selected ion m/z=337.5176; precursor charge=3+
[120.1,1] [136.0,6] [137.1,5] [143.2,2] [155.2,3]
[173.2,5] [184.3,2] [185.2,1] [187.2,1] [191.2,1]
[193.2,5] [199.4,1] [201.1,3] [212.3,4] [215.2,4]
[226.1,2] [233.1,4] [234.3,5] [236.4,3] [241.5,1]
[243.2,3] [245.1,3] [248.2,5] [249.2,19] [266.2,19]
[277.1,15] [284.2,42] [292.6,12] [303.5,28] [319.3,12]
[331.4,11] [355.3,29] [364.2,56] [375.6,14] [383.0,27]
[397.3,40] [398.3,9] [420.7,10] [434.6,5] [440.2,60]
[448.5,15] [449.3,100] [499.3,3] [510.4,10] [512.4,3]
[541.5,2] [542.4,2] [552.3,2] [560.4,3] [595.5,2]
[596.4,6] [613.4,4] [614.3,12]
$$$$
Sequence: LFHTLDEK[Label:13C(6)15N(2)]
Match confidence: very likely, 95%
Precursor error: -1.4 ppm
Share of listed intensity explained: 53%
Bond coverage: 6 of 7
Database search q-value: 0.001
Taxon: Staphylococcus aureus
Neutral mass: 1009.531 Da
Residues the ladder does not order: L5-D6
Peak labels: 449.3 = y7++, 440.2 = y7-H2O++, 364.2 = b6++, 284.2 = y2+, 355.3 = b6-H2O++, 266.2 = y2-H2O+, 375.6 = y6++, 613.4 = y5+, 233.1 = a2+, 155.2 = y1+, 499.3 = b4+, 243.2 = b2-H2O+, 512.4 = y4+

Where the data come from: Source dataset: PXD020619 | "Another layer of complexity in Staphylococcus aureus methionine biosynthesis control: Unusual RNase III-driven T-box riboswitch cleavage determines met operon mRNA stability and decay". Species of origin: Staphylococcus aureus subsp. aureus str. Newman. Conditions of this sample: strain: Newman; material: cells; medium: chemically defined medium without methionine; treatment: methionine addition after methionine deprivation; dose: 10 mM methionine. Enzyme used for proteolysis: trypsin. Fragment masses are of low resolution, good to about 0.5 m/z.